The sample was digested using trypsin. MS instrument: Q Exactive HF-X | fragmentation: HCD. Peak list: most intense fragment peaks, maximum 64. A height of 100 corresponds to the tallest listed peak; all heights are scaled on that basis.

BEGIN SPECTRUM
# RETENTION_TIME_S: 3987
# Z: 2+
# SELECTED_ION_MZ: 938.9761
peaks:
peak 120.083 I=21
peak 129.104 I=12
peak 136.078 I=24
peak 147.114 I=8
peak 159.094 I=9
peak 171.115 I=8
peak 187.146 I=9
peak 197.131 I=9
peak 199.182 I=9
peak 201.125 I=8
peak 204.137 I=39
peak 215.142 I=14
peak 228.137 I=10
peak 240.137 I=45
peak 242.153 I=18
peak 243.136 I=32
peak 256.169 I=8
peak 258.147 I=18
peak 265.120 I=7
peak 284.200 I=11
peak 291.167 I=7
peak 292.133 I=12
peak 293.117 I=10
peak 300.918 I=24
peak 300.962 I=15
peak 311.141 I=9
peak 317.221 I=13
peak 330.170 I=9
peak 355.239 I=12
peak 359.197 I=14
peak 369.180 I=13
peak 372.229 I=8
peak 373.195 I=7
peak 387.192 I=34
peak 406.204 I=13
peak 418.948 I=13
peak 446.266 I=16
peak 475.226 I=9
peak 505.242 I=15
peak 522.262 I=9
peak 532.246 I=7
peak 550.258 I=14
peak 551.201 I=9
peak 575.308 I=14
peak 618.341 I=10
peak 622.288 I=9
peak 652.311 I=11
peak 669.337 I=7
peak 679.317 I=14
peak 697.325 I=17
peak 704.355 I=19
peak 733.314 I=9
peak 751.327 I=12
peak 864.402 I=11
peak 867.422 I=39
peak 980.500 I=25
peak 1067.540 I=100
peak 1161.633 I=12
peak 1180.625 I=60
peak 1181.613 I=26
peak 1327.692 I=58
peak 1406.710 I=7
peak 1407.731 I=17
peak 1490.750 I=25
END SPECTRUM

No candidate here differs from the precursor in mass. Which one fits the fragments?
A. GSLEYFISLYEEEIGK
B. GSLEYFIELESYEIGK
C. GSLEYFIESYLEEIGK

Chosen: A (GSLEYFISLYEEEIGK). Matching b and y ions: 16 for A, 12 for B and 13 for C.

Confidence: 0.99
Annotation: 1067.54 = y9 | 1180.63 = y10 | 1327.69 = y11 | 240.14 = b3-H2O | 867.42 = y7 | 204.14 = y2 | 387.19 = b4 | 243.14 = int. LE | 1490.75 = y12 | 980.50 = y8 | 136.08 = imm(Y) | 120.08 = imm(F) | 704.36 = y6 | 258.15 = b3 | 697.33 = b6 | 446.27 = y4 | 215.14 = int. LE-CO | 550.26 = b5 | 359.20 = a4 | 575.31 = y5 | 679.32 = b6-H2O | 406.20 = int. LEY | 317.22 = y3 | 369.18 = b4-H2O | 129.10 = y1-H2O | 293.12 = int. EY | 330.17 = int. SLE | 522.26 = a5 | 311.14 = int. YF | 551.20 = int. YEEE | 201.13 = int. SL | 147.11 = y1 | 171.12 = int. IG | 265.12 = int. EY-CO | 532.25 = b5-H2O